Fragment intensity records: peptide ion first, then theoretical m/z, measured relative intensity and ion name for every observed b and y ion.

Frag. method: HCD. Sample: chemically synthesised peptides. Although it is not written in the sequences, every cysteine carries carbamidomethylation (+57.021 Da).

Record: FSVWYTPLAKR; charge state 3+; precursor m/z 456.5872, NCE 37
{584.388, 1.00} = y5
{175.119, 0.51} = y1
{848.499, 0.48} = y7
{685.436, 0.41} = y6
{292.698, 0.21} = y5++
{487.335, 0.20} = y4
{374.251, 0.19} = y3
{235.108, 0.14} = b2
{1034.578, 0.12} = y8
{343.221, 0.06} = y6++
{520.255, 0.05} = b4
{244.171, 0.04} = y4++
{303.214, 0.04} = y2
{334.176, 0.02} = b3

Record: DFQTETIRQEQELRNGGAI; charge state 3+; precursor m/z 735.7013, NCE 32
{907.971, 1.00} = y16++
{792.926, 0.43} = y14++
{857.448, 0.41} = y15++
{972.001, 0.35} = y17++
{263.103, 0.26} = b2
{685.860, 0.21} = y12++
{132.102, 0.20} = y1
{700.410, 0.13} = y7
{742.402, 0.12} = y13++
{391.161, 0.11} = b3
{829.453, 0.09} = y8
{1037.501, 0.09} = b18++
{957.511, 0.08} = y9
{587.326, 0.06} = y6
{1001.982, 0.06} = b17++
{203.139, 0.05} = y2
{492.209, 0.04} = b4
{887.940, 0.02} = b14++
{1086.554, 0.02} = y10
{1214.612, 0.02} = y11

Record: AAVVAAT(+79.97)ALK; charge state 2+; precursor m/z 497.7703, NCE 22
{654.322, 1.00} = y6
{753.391, 1.00} = y7
{242.150, 0.59} = b3
{426.733, 0.38} = y8++
{852.459, 0.28} = y8
{341.218, 0.24} = b4
{583.285, 0.24} = y5
{143.081, 0.20} = b2
{412.255, 0.10} = b5
{147.113, 0.09} = y1
{377.199, 0.07} = y7++
{512.248, 0.05} = y4
{462.252, 0.03} = y9++
{260.197, 0.02} = y2
{331.234, 0.02} = y3
{483.293, 0.02} = b6
{923.496, 0.02} = y9
{735.344, 0.01} = b8
{848.428, 0.01} = b9

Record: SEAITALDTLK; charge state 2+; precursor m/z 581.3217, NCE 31
{217.082, 1.00} = b2
{288.119, 0.93} = b3
{761.440, 0.81} = y7
{945.562, 0.37} = y9
{874.524, 0.23} = y8
{660.393, 0.22} = y6
{589.356, 0.13} = y5
{361.245, 0.11} = y3
{476.271, 0.11} = y4
{401.203, 0.10} = b4
{502.251, 0.06} = b5
{147.113, 0.04} = y1
{260.197, 0.04} = y2
{686.372, 0.02} = b7
{381.224, 0.01} = y7++
{573.288, 0.01} = b6